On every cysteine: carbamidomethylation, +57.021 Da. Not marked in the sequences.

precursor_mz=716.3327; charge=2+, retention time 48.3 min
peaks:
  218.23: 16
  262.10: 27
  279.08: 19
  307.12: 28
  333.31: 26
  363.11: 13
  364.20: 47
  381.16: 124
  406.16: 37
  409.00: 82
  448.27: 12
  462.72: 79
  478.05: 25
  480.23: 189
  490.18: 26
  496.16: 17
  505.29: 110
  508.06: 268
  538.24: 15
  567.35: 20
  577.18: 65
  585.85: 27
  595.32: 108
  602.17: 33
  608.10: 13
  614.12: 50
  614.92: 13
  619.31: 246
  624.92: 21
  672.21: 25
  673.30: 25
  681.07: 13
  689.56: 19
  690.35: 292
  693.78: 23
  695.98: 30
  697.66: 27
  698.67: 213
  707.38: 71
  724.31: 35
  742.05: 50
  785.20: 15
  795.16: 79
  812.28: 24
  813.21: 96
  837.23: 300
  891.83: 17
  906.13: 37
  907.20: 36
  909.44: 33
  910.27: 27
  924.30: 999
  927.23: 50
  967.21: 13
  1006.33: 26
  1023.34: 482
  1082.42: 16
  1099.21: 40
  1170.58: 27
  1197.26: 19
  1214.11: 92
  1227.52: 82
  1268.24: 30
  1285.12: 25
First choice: GFGFVSFANGDDAK, 0.99
Mods: none | Mass error: +2.9 ppm | From protein: Os01g0916600 protein (Os01g0916600, A0A0P0VC83) | Protein positions: 79-92 | Organism: Oryza sativa | Neutral mass: 1430.651 Da | Order taken from the database: G1-F2, G10-D11, A13-K14
Identified fragments: y5 (505.29); y6 (619.31); y7 (690.35); y8 (837.23); y9 (924.30); y9²⁺ (462.72); y10 (1023.34); y11 (1170.58); y11²⁺ (585.85); y12 (1227.52); y12²⁺ (614.12); b3 (262.10); b4 (409.00); b5 (508.06); b6 (595.32); b7 (742.05); b8 (813.21); b9 (927.23); b11 (1099.21); b12 (1214.11); y6-NH3 (602.17); y7-H2O (672.21); y9-H2O (906.13); y10-NH3 (1006.33); b5-H2O (490.18); b6-H2O (577.18); b7-H2O (724.31); b8-H2O (795.16); b9-H2O (909.44); b13-NH3 (1268.24); a4 (381.16); a5 (480.23); a6 (567.35); precursor-H2O²⁺ (707.38)

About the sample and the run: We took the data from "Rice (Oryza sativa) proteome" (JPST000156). The sample analysed here came from Oryza sativa. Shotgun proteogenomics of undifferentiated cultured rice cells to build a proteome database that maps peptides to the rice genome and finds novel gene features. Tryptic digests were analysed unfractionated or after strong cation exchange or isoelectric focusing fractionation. Sample conditions: material: undifferentiated cultured cells; extract: tryptic digest; fraction: SCX flow-through. Protein cleavage by trypsin. MS instrument: LTQ Orbitrap | fragmentation: CID. Expect fragment mass errors of up to 0.5 m/z.